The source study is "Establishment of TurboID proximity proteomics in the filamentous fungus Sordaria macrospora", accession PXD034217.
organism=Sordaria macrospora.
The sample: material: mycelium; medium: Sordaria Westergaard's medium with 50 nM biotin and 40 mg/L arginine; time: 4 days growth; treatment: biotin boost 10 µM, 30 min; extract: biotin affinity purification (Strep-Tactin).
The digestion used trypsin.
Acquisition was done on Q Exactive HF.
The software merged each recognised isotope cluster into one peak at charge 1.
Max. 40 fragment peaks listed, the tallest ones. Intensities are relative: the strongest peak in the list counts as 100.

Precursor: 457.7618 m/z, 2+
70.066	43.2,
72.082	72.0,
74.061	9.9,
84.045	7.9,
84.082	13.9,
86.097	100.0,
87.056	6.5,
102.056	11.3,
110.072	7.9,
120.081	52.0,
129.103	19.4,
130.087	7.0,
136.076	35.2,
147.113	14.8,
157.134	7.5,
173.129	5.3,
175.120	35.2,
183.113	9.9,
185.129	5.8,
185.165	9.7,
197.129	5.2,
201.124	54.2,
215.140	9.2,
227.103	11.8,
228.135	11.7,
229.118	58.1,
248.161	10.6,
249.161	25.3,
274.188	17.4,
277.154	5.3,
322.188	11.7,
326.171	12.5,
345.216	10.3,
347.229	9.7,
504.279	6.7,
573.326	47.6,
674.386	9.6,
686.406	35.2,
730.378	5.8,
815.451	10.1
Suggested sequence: VELPEVTK (confidence 99%)
Formula: C41H71N9O14; Matched intensity: 65%; Backbone bonds with an ion: 6 of 7; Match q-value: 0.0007; Species: Sordaria macrospora; Neutral mass: 913.509 Da
Assigned peaks: 147.113 [y1 +K], 248.161 [y2 +T], 347.229 [y3 +V], 573.326 [y5 +PE], 686.406 [y6 +L], 815.451 [y7 +E], 229.118 [b2 +VE], 129.103 [y1-H2O], 130.087 [y1-NH3], 201.124 [a2], 227.103 [internal-PE], 326.171 [internal-PEV], 70.066 [P immonium], 72.082 [V immonium], 74.061 [T immonium], 84.045 [E-H2O immonium], 84.082 [K-NH3 immonium], 86.097 [L/I immonium], 102.056 [E immonium]